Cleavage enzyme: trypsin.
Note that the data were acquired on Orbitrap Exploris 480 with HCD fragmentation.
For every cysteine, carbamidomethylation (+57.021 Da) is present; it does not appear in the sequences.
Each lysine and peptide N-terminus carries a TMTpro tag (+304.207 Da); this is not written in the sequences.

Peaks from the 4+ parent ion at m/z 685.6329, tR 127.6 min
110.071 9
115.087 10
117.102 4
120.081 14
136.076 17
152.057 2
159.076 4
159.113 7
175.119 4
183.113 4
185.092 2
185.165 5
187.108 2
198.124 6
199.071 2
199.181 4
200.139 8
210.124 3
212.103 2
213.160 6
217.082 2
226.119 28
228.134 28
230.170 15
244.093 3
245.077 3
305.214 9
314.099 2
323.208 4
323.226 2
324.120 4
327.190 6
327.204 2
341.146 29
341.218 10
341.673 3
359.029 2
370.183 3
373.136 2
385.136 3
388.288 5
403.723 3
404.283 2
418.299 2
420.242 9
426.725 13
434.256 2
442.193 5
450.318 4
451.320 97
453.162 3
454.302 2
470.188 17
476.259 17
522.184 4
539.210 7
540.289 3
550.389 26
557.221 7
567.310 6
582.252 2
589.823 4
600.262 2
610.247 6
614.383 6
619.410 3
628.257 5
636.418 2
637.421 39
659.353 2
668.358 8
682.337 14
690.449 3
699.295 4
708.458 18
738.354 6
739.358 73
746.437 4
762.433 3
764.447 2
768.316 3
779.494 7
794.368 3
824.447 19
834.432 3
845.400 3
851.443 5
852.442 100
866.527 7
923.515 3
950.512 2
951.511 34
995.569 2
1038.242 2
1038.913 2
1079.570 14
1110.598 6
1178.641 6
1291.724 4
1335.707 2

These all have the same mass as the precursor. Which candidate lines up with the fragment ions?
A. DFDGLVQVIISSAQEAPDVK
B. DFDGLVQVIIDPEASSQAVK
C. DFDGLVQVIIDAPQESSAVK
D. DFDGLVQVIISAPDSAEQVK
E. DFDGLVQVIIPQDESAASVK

Candidate E, DFDGLVQVIIPQDESAASVK. b and y ions that find a matching peak: 13 for A, 13 for B, 14 for C, 13 for D and 19 for E.

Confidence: 99%
Peaks accounted for:
| m/z | ion |
|---|---|
| 852.442 | b5 |
| 451.320 | y1 |
| 739.358 | b4 |
| 637.421 | y3 |
| 951.511 | b6 |
| 341.146 | PQD internal |
| 226.119 | PQ internal |
| 228.134 | VQ internal |
| 550.389 | y2 |
| 824.447 | a5 |
| 708.458 | y4 |
| 470.188 | PQDE internal |
| 120.081 | F immonium |
| 1079.570 | b7 |
| 682.337 | b3 |
| 341.218 | LVQ internal |
| 420.242 | b1 |
| 305.214 | intact tag |
| 668.358 | y10 2+ |
| 200.139 | VQ-CO internal |
| 159.113 | SV-CO internal |
| 557.221 | PQDES internal |
| 779.494 | y5 |
| 866.527 | y6 |
| 198.124 | PQ-CO internal |
| 1110.598 | y8 |
| 1178.641 | b8 |
| 213.160 | LV internal |
| 567.310 | b2 |
| 628.257 | PQDESA internal |
| 185.165 | LV-CO internal |
| 159.076 | SA internal |
| 1291.724 | b9 |
| 834.432 | b5-H2O |
| 244.093 | QD internal |
| 690.449 | y4-H2O |
| 245.077 | DE internal |
| 619.410 | y3-H2O |
| 923.515 | a6 |
| 1335.707 | y10 |
| 659.353 | y10-H2O 2+ |
| 454.302 | QVII internal |
| 373.136 | QDE internal |
| 995.569 | y7 |
| 187.108 | SV internal |
| 327.204 | VQV internal |
| 217.082 | ES internal |
| 199.071 | ES-H2O internal |